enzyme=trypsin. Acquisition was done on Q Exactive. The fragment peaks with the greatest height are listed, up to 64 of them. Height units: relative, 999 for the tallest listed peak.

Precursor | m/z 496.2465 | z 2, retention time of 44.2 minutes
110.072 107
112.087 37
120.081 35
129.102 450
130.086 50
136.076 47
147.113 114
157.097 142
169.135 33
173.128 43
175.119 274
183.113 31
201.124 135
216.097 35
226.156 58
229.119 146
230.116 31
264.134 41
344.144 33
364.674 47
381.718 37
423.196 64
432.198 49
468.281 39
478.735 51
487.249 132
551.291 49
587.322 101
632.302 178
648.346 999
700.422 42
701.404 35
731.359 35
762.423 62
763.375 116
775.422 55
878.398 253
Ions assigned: Imm-R-NH3 112.087, Imm-Y 136.076, y1 175.119, a2 201.124, b2 229.119, b3 344.144, y4 551.291, y5 648.346, y6 763.375, y7 878.398
First choice: IDDPNYVR
Reliability: 99%
PTMs: none
Calculated mass: 990.4771 Da
Precursor error: +1.4 ppm
Matched intensity: 50%
Backbone bonds with an ion: 5 of 7
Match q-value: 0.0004
Measured neutral mass: 990.478 Da
Stretches of unproven order: N5-V7